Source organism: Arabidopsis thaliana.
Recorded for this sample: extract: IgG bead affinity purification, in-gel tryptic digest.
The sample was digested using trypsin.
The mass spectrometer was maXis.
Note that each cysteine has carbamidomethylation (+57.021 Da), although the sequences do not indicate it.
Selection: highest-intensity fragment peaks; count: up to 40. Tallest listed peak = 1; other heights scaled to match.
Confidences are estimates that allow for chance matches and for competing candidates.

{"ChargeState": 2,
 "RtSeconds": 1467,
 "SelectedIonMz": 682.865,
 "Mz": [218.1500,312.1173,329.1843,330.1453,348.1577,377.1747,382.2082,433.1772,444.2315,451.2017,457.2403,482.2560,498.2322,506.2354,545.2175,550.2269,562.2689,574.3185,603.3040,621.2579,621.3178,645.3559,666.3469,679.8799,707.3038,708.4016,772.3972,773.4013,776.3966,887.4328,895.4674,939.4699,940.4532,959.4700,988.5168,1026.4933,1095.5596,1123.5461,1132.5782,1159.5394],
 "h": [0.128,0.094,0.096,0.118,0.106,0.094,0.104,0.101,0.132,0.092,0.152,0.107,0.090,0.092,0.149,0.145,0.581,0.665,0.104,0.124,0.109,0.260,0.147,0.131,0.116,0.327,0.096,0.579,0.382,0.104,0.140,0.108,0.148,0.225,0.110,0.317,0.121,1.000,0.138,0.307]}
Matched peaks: 218.1500 (y2); 574.3185 (y6); 645.3559 (y7); 776.3966 (y8); 1026.4933 (y10); 1123.5461 (y11); 773.4013 (b7-H2O); 330.1453 (int. PSY-H2O); 348.1577 (int. PSY)
Interpretation: KIPSYMAPTASAK (prob. 0.99)
Molecular formula: C61H101N15O18S | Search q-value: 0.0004